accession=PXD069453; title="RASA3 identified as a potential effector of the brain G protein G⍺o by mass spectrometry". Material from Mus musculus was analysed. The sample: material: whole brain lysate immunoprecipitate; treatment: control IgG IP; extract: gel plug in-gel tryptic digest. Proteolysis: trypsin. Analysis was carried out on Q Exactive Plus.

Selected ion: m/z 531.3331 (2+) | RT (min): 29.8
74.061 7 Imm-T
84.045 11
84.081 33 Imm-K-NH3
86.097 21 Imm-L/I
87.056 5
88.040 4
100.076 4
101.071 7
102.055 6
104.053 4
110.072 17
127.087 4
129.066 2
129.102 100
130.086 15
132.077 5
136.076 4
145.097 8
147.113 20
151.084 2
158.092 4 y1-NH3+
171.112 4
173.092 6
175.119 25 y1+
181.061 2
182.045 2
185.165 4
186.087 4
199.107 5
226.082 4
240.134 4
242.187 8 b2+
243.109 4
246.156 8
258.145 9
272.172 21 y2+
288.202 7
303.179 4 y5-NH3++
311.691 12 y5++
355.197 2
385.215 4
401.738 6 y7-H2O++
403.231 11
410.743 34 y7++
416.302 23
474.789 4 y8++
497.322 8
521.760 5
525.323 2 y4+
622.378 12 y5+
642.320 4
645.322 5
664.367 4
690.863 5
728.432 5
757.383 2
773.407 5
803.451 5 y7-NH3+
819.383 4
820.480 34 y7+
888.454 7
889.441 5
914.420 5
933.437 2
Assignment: LKPTPPRPR
How sure: confident
Modifications: none
Calculated monoisotopic mass: 1060.6505 Da
Error: +1.0 ppm
Matched intensity: 37%
Bond coverage: 6 of 8
Protein match: Protein spire homolog 1 (Spire1, Q52KF3)
Protein positions: 201-209
Taxon: Mus musculus
Neutral mass: 1060.652 Da
Residues the ladder does not order: P3-T4, P6-R7